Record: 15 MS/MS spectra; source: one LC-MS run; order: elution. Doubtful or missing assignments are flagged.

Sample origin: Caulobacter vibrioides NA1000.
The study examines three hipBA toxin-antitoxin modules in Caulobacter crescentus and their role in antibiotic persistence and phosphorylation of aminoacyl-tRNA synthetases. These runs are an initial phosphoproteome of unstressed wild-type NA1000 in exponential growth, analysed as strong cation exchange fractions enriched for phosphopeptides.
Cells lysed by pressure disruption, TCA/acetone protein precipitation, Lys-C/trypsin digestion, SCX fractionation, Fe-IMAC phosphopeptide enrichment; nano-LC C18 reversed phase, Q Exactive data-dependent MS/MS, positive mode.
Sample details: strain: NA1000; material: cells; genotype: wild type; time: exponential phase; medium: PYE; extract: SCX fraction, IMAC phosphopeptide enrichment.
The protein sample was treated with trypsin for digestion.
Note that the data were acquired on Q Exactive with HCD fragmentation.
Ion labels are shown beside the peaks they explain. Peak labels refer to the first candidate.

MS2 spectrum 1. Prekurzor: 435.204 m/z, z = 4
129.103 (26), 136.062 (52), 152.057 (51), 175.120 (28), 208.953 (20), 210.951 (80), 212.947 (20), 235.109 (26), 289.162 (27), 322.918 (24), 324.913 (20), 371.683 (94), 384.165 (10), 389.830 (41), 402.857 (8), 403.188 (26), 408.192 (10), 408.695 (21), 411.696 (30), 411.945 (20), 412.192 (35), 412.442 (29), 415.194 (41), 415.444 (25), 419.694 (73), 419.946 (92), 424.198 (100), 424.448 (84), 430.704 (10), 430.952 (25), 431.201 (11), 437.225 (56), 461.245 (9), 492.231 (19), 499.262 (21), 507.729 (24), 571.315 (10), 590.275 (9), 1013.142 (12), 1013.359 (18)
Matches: no reliable match
Neutral mass: 1736.787 Da

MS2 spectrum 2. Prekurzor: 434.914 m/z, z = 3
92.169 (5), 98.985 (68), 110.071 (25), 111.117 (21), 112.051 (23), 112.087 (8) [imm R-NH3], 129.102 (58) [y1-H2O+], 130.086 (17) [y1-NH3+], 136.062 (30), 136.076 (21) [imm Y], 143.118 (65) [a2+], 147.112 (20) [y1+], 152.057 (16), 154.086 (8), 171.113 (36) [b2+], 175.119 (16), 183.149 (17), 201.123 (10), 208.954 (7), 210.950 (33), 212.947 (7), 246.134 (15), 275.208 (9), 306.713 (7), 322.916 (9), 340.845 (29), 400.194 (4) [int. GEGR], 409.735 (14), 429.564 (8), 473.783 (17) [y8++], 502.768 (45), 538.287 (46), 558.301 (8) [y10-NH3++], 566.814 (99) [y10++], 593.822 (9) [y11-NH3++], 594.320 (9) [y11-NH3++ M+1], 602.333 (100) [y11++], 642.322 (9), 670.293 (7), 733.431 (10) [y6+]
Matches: {"VAGEGRPIYGRK": "very likely"}
Modifications: none | Neutral mass: 1301.720 Da | Order not shown by the fragments: G3-E4, G5-R6, P7-R11

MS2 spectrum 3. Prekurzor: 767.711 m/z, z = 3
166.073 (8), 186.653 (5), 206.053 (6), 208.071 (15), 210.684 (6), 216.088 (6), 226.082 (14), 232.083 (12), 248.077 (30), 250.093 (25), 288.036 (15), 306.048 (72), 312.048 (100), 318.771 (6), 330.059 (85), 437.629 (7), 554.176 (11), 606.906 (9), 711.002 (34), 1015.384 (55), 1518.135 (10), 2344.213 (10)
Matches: none found
Neutral mass: 2300.111 Da

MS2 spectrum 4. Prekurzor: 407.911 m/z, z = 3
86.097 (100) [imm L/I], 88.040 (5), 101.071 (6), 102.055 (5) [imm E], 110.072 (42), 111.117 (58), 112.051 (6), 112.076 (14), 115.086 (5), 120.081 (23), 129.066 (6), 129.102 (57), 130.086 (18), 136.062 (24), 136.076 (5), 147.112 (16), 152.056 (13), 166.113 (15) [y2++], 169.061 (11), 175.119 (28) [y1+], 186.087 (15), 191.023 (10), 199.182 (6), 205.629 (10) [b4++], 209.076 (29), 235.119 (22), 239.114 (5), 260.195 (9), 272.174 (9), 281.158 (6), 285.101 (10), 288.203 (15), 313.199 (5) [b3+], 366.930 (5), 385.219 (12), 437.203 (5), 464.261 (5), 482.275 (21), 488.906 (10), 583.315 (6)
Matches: {"RGVPPIAAERR": "toss-up"}
Neutral mass: 1220.711 Da

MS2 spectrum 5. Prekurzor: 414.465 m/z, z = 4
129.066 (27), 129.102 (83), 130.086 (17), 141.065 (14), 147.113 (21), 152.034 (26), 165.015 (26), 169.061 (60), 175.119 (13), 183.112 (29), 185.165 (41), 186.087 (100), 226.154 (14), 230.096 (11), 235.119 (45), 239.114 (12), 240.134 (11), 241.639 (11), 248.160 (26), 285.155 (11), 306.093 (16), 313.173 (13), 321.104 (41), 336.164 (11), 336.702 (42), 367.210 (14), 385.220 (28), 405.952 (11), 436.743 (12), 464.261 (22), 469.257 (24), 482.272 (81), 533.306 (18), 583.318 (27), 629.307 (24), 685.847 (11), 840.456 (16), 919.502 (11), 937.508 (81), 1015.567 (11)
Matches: none found
Neutral mass: 1653.831 Da

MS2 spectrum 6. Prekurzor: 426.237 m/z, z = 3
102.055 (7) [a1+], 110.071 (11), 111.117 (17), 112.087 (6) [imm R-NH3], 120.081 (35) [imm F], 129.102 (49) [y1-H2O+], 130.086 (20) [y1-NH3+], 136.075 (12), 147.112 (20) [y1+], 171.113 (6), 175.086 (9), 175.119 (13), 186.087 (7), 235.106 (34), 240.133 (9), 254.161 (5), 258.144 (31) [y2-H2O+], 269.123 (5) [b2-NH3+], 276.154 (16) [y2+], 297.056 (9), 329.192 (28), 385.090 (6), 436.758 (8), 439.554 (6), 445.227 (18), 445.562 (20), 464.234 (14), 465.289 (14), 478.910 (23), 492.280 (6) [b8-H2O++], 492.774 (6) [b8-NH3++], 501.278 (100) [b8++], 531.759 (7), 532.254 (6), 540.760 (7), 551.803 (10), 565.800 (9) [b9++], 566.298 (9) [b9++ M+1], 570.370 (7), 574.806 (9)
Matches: {"ERIFIRADEK": "toss-up"}
Neutral mass: 1275.689 Da

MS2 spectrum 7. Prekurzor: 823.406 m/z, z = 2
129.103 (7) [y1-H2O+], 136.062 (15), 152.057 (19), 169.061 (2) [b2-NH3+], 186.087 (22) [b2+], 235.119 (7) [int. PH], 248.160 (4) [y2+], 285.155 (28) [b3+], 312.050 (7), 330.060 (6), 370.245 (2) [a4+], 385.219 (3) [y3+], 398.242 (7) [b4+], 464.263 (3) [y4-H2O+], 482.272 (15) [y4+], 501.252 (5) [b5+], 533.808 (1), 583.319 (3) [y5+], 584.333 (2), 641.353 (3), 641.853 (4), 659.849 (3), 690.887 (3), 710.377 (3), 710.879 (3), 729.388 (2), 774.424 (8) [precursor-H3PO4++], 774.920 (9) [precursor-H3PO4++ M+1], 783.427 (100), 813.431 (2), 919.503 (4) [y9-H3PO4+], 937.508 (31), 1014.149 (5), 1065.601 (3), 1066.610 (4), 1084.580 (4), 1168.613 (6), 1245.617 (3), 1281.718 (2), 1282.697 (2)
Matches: {"GQVLCKPGS(ph)ITPHTK": "likely", "GQVLCKPGSIT(ph)PHTK": "long shot"}
Neutral mass: 1644.797 Da

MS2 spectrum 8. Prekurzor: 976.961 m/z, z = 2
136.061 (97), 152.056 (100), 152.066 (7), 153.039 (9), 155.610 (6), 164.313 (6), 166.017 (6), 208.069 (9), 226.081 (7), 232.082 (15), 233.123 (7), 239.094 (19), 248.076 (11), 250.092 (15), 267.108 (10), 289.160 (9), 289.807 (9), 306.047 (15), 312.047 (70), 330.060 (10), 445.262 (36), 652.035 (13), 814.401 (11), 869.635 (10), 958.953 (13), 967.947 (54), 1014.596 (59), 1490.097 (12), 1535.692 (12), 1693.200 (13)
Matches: unassigned
Neutral mass: 1951.907 Da

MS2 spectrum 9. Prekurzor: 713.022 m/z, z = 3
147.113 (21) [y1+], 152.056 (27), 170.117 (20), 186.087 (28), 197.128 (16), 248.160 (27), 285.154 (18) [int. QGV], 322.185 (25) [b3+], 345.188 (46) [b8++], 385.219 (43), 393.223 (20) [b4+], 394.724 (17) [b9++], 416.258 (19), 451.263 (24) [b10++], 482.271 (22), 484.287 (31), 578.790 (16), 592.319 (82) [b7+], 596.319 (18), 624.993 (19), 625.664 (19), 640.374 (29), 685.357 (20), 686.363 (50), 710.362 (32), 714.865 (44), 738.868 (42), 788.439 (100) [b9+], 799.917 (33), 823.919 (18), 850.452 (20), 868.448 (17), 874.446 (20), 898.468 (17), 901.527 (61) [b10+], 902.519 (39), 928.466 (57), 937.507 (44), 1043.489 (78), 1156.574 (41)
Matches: {"LAHAAGAPVLLDGCQGVVHT(ph)K": "likely"}
Neutral mass: 2136.044 Da

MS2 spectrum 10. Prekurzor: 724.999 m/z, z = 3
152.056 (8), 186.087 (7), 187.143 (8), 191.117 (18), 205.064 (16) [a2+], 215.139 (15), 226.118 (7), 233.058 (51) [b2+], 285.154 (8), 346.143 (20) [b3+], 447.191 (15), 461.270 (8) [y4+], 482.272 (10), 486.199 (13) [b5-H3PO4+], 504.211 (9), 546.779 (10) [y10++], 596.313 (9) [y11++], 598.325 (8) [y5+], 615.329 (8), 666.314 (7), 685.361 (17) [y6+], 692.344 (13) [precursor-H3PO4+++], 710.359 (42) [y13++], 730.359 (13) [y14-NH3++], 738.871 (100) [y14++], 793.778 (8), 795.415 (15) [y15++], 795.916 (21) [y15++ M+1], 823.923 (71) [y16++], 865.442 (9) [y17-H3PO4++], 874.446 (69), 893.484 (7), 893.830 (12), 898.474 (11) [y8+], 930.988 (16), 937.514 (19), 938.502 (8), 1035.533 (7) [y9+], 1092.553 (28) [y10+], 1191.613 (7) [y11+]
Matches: {"CELT(ph)GIGPMVGHNVSHSNIK": "near certain"}
Modifications: phosphorylation on T4 | Neutral mass: 2171.975 Da | Order not shown by the fragments: C1-E2, P8-M9, N13-V14, S17-K20

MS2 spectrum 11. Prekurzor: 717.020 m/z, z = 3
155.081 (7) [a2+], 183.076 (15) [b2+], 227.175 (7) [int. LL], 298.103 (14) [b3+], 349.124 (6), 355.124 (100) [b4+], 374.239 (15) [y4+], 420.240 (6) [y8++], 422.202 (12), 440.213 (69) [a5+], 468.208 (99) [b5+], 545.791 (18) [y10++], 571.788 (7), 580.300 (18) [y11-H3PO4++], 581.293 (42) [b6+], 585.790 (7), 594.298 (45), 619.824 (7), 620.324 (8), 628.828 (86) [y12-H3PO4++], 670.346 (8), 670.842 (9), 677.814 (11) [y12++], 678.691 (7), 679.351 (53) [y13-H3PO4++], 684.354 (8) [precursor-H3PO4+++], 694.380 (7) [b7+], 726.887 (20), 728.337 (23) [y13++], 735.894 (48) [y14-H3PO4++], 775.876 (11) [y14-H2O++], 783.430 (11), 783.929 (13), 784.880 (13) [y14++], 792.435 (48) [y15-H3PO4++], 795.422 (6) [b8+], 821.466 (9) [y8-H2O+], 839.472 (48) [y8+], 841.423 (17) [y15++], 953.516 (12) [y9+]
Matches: {"(pyro)-QADGLLLTPS(ph)HNPPRDGGIK": "near certain"}
Modifications: cyclisation to pyroglutamate on the N-terminus and phosphorylation on S10 | Neutral mass: 2148.038 Da | Order not shown by the fragments: Q1-A2, P9-S10, P13-D16, G17-K20

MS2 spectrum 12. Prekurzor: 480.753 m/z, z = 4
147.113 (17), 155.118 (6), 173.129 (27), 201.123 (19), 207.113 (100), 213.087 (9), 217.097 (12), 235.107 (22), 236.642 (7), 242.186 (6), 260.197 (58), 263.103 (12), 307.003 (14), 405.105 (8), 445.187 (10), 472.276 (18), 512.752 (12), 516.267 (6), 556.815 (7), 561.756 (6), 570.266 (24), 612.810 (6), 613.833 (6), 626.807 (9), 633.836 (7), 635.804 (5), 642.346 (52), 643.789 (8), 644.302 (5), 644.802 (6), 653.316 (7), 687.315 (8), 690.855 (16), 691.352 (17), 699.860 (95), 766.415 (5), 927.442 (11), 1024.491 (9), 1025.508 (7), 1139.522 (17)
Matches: unidentified
Neutral mass: 1918.983 Da

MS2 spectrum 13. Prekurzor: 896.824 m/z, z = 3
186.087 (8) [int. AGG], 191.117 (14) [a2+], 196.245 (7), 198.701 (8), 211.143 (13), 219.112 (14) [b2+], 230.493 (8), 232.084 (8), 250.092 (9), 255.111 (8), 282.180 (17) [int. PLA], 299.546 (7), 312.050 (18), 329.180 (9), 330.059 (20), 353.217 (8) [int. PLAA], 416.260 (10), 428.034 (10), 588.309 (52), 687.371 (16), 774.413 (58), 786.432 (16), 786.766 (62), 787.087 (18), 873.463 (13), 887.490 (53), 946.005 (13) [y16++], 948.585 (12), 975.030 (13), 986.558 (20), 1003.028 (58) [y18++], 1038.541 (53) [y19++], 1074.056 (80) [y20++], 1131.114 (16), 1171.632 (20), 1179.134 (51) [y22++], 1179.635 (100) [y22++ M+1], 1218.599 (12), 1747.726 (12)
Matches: {"AFLPLAAGGFSPIAQETVFPERLTR": "very likely"}
Modifications: none | Neutral mass: 2687.450 Da | Order not shown by the fragments: A1-F2, P4-L5, F10-R25
Probable co-eluting peptide: SQIANFGEEAAVSDVGQVLSVGDGIAR (3+), giving 329.180 is b3+, 416.260 is y4+, 588.309 is y6+, 774.413 is y8+, 887.490 is y9+, 986.558 is y10+

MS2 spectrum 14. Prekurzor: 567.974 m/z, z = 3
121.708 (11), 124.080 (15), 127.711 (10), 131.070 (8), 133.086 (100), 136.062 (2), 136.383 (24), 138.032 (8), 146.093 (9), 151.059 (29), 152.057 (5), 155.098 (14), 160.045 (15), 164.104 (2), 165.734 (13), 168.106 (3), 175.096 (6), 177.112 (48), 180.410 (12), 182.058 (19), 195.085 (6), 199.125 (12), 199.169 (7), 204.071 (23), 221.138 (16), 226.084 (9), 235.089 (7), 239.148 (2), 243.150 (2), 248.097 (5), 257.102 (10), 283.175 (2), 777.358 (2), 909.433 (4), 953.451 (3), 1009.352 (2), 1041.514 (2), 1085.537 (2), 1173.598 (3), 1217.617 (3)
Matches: not identified
Neutral mass: 1700.900 Da

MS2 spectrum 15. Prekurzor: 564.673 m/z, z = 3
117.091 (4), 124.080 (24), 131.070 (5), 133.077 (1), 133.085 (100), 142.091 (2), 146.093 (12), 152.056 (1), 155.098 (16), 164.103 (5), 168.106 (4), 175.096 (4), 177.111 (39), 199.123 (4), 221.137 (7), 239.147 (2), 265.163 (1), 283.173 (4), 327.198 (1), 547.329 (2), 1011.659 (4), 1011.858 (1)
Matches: unassigned
Neutral mass: 1690.997 Da